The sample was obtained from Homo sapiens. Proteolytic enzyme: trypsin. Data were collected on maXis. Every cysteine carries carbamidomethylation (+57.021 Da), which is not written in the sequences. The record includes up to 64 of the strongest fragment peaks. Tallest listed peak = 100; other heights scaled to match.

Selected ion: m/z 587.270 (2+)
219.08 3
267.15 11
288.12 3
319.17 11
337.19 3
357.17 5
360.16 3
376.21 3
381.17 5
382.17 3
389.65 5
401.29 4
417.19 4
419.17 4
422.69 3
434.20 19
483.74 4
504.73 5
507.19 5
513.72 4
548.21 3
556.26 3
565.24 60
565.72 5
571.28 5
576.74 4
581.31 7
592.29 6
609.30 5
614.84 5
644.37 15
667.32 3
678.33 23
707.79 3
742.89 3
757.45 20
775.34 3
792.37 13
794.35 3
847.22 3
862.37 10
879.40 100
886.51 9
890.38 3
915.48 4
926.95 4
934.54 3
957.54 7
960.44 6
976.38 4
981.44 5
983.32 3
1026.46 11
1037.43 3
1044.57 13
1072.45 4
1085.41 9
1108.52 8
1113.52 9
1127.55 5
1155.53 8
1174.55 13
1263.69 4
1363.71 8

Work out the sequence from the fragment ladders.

The precursor has m/z 587.270 and charge 2+, which gives a neutral mass of 1172.525 Da.

Starting from water plus a proton (19.018), the y series reads from the C-terminus:
y(n) 319.17: +300.15 = an open gap
y(n) 434.20: +115.03 = D
y(n) 565.24: +131.04 = M
y(n) 678.33: +113.09 = L/I
y(n) 792.37: +114.04 = N
y(n) 879.40: +87.03 = S
y(n) 1026.46: +147.06 = F
The gap from the last y ion to the whole peptide (MH+) is 147.07, which corresponds to F

The b series is read from the N-terminus and starts from a proton (1.007):
b(n) 382.17: +381.16 = an open gap
b(n) 609.30: +227.13 = tentatively A + R, or L/I + N, or Q + V, order unknown

From these steps alone: FFSNLMD[300.15 Da]. Leu and Ile weigh the same, so both are written L.

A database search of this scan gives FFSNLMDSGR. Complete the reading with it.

The gap of 300.15 is SGR, calculated 300.155.
Whole peptide: calculated 1172.528 Da, measured 1172.525.

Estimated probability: 0.99
Peak identities:
- y3 +SGR, 319.17
- y4 +D, 434.20
- y5 +M, 565.24
- y6 +L, 678.33
- y7 +N, 792.37
- y8 +S, 879.40
- y9 +F, 1026.46
- b3 +FFS, 382.17
- b5 +NL, 609.30
- y5-NH3, 548.21
- y7-NH3, 775.34
- y8-NH3, 862.37
- y9-H2O++, 504.73
- a2, 267.15
- a5, 581.31
- int LMD, 360.16